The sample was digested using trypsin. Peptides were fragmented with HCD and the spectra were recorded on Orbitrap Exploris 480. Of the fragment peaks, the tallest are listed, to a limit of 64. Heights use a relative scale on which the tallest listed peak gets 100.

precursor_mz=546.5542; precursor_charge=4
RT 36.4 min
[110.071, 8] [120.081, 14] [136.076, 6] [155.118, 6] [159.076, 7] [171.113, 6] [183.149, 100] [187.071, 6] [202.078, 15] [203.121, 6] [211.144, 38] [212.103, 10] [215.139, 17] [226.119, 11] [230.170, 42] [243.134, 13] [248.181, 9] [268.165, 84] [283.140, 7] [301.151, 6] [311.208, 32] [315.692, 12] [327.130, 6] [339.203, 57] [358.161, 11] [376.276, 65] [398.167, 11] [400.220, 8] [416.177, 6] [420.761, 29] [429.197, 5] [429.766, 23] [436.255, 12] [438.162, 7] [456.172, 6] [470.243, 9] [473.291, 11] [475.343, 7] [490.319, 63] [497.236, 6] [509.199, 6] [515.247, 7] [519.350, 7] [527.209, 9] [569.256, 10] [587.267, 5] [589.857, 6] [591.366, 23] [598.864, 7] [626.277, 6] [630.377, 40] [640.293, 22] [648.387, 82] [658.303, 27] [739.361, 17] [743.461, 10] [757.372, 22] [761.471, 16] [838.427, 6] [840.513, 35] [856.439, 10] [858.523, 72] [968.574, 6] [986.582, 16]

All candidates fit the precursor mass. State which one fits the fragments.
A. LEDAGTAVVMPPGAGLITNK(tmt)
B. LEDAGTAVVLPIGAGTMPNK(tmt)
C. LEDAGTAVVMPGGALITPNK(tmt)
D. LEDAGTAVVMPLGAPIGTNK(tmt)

D

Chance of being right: 99%
Ions assigned:
376.276 → y1
490.319 → y2
591.366 → y3
648.387 → y4
761.471 → y5
858.523 → y6
429.766 → y6^2+
986.582 → y8
598.864 → y10^2+
243.134 → b2
358.161 → b3
429.197 → b4
587.267 → b6
658.303 → b7
757.372 → b8
856.439 → b9
473.291 → y2-NH3
630.377 → y4-H2O
315.692 → y4-H2O^2+
743.461 → y5-H2O
840.513 → y6-H2O
420.761 → y6-H2O^2+
968.574 → y8-H2O
589.857 → y10-H2O^2+
569.256 → b6-H2O
640.293 → b7-H2O
739.361 → b8-H2O
838.427 → b9-H2O
215.139 → a2
159.076 → internal GT
171.113 → internal AV
183.149 → internal PL-CO
187.071 → internal DA
211.144 → internal PL
226.119 → internal GAP
268.165 → internal PLG
301.151 → internal AGTA
339.203 → internal PLGA
436.255 → internal PLGAP
230.170 → cleaved tag